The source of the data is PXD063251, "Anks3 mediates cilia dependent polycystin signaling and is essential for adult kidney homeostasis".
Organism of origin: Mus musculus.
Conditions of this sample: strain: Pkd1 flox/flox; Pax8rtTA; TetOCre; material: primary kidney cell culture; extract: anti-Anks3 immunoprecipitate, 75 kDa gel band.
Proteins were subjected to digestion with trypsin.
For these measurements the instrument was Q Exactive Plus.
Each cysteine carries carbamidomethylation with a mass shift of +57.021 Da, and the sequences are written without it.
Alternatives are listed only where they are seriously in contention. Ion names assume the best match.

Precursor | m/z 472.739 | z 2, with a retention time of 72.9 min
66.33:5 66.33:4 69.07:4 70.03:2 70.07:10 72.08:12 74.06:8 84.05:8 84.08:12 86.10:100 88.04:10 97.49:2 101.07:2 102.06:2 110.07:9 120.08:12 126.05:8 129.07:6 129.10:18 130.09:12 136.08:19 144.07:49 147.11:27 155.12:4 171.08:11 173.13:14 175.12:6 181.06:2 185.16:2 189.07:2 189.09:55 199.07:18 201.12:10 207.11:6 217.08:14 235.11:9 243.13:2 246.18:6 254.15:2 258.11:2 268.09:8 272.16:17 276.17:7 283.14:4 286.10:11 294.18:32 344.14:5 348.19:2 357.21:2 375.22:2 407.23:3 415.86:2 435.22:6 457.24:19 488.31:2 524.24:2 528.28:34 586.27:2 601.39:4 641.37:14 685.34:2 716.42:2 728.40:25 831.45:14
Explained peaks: 147.11 is y1, 294.18 is y2, 457.24 is y3, 528.28 is y4, 641.37 is y5, 728.40 is y6, 217.08 is b2, 129.10 is y1-H2O, 130.09 is y1-NH3, 276.17 is y2-H2O, 199.07 is b2-H2O, 286.10 is b3-H2O, 88.04 is a1, 189.09 is a2, 173.13 is int(SI-CO), 201.12 is int(SI), 207.11 is int(AY-CO), 235.11 is int(AY), 254.15 is int(SIA-H2O), 272.16 is int(SIA), 348.19 is int(IAY), 435.22 is int(SIAY), 74.06 is immonium T, 84.08 is immonium K-NH3, 86.10 is immonium L/I, 120.08 is immonium F, 136.08 is immonium Y
Candidate: DTSIAYFK - very strong, 99%
Formula: C44H65N9O14; Matched intensity: 70%; Organism: Mus musculus; Stretches of unproven order: D1-T2